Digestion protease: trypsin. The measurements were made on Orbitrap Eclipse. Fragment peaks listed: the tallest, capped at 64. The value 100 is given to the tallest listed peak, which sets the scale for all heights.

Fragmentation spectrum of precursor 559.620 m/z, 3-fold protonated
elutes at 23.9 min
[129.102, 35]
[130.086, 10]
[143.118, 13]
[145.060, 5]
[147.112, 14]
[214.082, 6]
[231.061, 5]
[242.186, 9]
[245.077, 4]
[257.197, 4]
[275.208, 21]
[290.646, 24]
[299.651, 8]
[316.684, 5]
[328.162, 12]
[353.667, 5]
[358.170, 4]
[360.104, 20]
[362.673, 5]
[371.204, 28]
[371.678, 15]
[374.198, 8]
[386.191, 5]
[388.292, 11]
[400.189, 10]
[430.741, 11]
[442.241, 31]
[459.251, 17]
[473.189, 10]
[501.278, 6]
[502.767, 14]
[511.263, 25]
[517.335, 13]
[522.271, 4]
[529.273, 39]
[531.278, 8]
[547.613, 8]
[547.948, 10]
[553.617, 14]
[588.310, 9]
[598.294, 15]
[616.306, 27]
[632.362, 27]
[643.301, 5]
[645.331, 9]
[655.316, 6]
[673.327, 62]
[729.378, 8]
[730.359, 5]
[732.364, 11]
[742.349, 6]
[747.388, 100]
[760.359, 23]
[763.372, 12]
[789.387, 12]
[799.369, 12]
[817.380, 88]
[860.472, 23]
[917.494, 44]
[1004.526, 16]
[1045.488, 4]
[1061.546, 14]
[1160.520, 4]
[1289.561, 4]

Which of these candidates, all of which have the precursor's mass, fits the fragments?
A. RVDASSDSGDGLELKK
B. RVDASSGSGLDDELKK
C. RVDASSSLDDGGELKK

B fits best.

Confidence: 99%
Fragment matches:
129.102  y1-18
130.086  y1-17
145.060  internal SG
147.112  y1
231.061  internal DD
242.186  internal LK
245.077  internal DE
257.197  y2-18
275.208  y2
299.651  b6-18^2
316.684  y5^2
328.162  b7-18^2
360.104  internal DDE
371.204  b3
371.678  b8-18^2
374.198  y6^2
388.292  y3
400.189  b9-18^2
430.741  y7^2
442.241  b4
459.251  y8^2
473.189  internal LDDE
501.278  a5
502.767  y9^2
511.263  b5-18
517.335  y4
522.271  y10-18^2
529.273  b5
531.278  y10^2
553.617  parent-18^3
588.310  a6
598.294  b6-18
616.306  b6
632.362  y5
645.331  a7
655.316  b7-18
673.327  b7
729.378  y6-18
730.359  y6-17
732.364  a8
742.349  b8-18
747.388  y6
760.359  b8
789.387  a9
799.369  b9-18
817.380  b9
860.472  y7
917.494  y8
1004.526  y9
1045.488  b11
1061.546  y10
1160.520  b12
1289.561  b13